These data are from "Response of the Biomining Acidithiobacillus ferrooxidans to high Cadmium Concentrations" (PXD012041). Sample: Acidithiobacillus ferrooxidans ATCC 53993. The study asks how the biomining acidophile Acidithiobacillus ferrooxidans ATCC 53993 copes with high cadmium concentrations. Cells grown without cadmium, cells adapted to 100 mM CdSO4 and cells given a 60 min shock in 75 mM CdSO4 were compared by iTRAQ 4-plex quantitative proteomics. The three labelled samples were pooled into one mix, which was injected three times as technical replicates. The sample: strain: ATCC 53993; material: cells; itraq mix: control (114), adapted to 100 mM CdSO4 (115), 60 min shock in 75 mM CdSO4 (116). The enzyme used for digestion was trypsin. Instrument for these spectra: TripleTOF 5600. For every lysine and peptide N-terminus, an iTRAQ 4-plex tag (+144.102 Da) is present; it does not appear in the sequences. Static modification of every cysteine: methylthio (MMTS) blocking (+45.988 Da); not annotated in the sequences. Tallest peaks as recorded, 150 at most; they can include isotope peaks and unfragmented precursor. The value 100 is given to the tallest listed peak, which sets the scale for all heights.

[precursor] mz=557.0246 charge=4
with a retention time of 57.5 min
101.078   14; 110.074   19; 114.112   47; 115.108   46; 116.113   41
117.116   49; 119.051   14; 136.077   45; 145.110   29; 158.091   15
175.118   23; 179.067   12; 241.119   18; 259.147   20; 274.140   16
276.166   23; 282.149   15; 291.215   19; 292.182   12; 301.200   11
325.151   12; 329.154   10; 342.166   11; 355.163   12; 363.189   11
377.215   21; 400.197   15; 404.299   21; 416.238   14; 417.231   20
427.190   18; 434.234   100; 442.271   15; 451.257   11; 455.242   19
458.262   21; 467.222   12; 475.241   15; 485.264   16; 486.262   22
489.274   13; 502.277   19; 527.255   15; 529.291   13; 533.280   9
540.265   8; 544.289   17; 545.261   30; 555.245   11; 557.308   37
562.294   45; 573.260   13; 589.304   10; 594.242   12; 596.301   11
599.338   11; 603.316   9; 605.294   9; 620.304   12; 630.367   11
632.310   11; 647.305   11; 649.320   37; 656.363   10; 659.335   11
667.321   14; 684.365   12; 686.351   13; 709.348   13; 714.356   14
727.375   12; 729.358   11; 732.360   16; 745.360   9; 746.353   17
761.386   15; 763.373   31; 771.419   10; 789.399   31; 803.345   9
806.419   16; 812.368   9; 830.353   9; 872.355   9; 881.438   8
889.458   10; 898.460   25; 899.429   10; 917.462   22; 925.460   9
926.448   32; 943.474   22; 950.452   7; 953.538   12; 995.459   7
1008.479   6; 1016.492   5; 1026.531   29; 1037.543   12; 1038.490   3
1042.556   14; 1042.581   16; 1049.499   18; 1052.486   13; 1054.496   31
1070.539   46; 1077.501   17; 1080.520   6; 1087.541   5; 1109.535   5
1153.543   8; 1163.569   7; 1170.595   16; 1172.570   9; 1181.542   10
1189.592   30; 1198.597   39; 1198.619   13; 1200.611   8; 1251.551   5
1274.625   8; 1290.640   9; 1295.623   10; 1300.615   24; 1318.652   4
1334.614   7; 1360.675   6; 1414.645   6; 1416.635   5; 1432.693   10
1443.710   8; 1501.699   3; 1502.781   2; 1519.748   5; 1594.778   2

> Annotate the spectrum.
110.074 [immonium H], 114.112 [reporter], 115.108 [reporter], 116.113 [reporter], 117.116 [reporter], 136.077 [immonium Y], 145.110 [whole tag], 158.091 [y1-NH3+], 175.118 [y1+], 276.166 [y2+], 377.215 [y3+], 434.234 [y4+], 458.262 [a3+], 486.262 [b3+], 527.255 [b8-NH3++], 544.289 [y5-H2O+], 545.261 [y5-NH3+], 562.294 [y5+], 599.338 [b4+], 632.310 [y6-NH3+], 649.320 [y6+], 714.356 [b5+], 745.360 [y7-H2O+], 746.353 [y7-NH3+], 763.373 [y7+], 1042.556 [a8+], 1070.539 [b8+], 1198.619 [b9+]

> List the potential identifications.
HGFIDRAEQYTNSQGTTR, probability 0.99

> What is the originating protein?
CoB--CoM heterodisulfide reductase iron-sulfur subunit A family protein (DN052_09120, A0A2W1KMS7), residues 293 to 310 (shared; other genes: 1).

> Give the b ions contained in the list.
b3, b4, b5, b8 and b9.

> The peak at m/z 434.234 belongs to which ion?
For m/z 434.234, the assignment is y4+: the last 4 residues (GTTR), charge 1+.

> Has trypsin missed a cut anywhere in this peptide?
Yes, 1; the enzyme did not cut after R6.